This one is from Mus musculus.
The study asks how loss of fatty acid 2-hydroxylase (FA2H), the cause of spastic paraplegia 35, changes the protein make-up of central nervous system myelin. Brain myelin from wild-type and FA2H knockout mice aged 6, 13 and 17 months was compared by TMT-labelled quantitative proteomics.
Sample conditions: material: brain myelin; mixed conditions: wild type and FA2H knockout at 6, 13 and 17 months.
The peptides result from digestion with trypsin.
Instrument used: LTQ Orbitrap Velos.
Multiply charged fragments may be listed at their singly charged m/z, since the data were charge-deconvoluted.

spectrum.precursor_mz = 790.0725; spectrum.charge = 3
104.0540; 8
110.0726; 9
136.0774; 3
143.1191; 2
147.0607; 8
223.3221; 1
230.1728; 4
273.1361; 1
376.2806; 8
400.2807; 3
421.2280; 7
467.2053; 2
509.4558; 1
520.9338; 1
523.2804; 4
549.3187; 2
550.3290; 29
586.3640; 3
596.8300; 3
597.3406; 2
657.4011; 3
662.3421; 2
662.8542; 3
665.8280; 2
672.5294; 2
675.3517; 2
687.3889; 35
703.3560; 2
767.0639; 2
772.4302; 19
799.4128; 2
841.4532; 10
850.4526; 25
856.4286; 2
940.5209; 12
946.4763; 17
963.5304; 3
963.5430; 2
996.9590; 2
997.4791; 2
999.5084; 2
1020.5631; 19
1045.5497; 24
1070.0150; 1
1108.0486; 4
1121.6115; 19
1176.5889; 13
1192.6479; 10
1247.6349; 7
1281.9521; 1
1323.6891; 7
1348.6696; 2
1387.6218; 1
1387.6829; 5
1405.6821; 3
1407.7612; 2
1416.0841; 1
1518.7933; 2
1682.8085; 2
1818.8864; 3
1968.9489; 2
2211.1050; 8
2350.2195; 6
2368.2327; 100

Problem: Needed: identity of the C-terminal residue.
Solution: K, lysine.

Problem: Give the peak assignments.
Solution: y1 +K(+229.16) 376.28; y2 +C(+71.04) 550.33; y3 +H 687.39; y4 +Y 850.45; y5 +L 963.53; y6 +G 1020.56; y7 +T 1121.61; y8 +A 1192.65; y8 2+ 596.83; y9 +M 1323.69; y9 2+ 662.34; y12 2+ +DC(+71.04)V 856.43; y14 +WA 1968.95; b2 +(+229.16)-GL 400.28; b3 +W 586.36; b4 +A 657.40; b5 +D 772.43; b6 +C(+71.04) 946.48; b7 +V 1045.55; b8 +M 1176.59; b9 +A 1247.63; b10 +T 1348.67; b11 +G 1405.68; b12 +L 1518.79; b14 +YH 1818.89; b11-H2O 1387.68; precursor 2368.23; Imm-M 104.05; Imm-H 110.07; Imm-Y 136.08; intact tag 230.17

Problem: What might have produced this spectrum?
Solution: (+229.16)-GLWADC(+71.04)VMATGLYHC(+71.04)K(+229.16) (0.99)

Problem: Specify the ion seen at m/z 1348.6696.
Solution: m/z 1348.6696 is due to b10, that is, the first 10 residues (GLWADCVMAT), charge 1+.

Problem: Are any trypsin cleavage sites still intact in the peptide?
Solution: No site was missed.

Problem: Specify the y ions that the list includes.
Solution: y1, y2, y3, y4, y5, y6, y7, y8, y9, y12 and y14.